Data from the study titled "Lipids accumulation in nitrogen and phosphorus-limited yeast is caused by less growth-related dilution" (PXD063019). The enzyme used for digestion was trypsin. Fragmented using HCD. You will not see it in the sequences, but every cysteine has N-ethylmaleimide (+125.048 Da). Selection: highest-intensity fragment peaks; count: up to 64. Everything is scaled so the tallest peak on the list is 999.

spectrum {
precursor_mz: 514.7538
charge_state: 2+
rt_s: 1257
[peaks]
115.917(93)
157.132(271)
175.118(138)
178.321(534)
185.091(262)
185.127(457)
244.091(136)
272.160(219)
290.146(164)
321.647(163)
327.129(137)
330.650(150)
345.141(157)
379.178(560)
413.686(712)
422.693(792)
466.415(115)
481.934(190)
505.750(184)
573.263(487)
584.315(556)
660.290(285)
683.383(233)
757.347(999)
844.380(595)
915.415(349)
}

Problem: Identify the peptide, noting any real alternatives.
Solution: IASPSPADDR
Chance of being right: 0.99
Also possible: none

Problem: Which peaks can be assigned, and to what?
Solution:
* 175.118 = y1 +R
* 290.146 = y2 +D
* 573.263 = y5 +PAD
* 660.290 = y6 +S
* 330.650 = y6++
* 757.347 = y7 +P
* 379.178 = y7++
* 844.380 = y8 +S
* 422.693 = y8++
* 915.415 = y9 +A
* 185.127 = b2 +IA
* 272.160 = b3 +S
* 321.647 = y6-H2O++
* 413.686 = y8-H2O++
* 157.132 = a2
* 505.750 = parent-H2O++
* 185.091 = int(SP)

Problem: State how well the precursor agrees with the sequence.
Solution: Error in ppm: -0.4 (calculated m/z 514.7540).